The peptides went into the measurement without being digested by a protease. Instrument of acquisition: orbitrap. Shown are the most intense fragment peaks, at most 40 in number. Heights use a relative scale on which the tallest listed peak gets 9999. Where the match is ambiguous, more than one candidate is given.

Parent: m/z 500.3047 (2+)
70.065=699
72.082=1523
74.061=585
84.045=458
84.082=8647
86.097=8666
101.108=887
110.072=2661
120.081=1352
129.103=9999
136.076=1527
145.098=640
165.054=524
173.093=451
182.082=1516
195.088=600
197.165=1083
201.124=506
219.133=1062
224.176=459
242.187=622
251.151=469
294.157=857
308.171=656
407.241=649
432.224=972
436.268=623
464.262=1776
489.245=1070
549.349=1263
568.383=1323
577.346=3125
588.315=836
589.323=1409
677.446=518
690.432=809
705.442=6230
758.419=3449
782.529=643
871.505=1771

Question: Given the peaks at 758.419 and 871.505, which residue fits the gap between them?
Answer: The gap amounts to 113.086; the matching residue is leucine or isoleucine (L/I) at residue mass 113.084.

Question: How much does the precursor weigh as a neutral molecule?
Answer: 998.595 Da. Working: subtract the proton mass 1.00728 from the m/z, then multiply by 2.

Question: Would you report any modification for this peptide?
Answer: Negative.

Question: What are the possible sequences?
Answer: KLGLVGWVQ [95%]

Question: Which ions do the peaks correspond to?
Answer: 72.082 = immonium V, 84.045 = immonium Q-NH3, 84.082 = immonium K-NH3, 86.097 = immonium L/I, 101.108 = a1, 224.176 = b2-H2O, 242.187 = b2, 432.224 = y3, 489.245 = y4, 568.383 = b6, 588.315 = y5, 758.419 = y7, 871.505 = y8

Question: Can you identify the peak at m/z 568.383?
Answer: That's b6 at m/z 568.383, in other words the first 6 residues (KLGLVG), charge 1+.